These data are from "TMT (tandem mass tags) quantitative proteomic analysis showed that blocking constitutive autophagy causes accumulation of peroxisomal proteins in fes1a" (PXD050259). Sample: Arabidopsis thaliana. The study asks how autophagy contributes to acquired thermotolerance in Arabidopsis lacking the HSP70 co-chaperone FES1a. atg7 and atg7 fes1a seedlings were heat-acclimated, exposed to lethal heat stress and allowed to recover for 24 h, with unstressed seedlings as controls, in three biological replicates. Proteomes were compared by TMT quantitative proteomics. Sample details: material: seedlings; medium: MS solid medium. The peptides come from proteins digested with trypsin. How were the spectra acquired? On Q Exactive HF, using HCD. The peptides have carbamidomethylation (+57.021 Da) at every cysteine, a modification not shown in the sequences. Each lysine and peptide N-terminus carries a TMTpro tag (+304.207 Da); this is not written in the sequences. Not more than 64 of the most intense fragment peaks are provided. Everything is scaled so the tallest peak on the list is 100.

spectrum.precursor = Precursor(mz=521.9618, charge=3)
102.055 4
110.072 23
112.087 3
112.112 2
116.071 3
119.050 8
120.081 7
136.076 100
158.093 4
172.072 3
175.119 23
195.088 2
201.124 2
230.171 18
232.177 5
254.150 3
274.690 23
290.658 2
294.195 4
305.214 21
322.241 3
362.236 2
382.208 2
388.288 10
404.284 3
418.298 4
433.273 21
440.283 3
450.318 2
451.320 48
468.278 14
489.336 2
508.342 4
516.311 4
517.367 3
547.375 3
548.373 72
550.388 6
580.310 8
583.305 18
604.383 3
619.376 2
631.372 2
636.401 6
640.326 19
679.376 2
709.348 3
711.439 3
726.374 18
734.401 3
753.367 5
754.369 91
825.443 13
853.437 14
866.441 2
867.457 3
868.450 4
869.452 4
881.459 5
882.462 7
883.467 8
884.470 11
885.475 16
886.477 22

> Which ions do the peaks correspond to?
| m/z | ion |
|---|---|
| 451.320 | y1+ |
| 548.373 | y2+ |
| 274.690 | y2++ |
| 711.439 | y3+ |
| 468.278 | b1+ |
| 583.305 | b2+ |
| 640.326 | b3+ |
| 754.369 | b4+ |
| 853.437 | b5+ |
| 440.283 | a1+ |
| 726.374 | a4+ |
| 825.443 | a5+ |
| 172.072 | int GN |
| 136.076 | imm Y |
| 305.214 | whole tag |

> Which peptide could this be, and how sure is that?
{"YDGNVYPK": "99%"}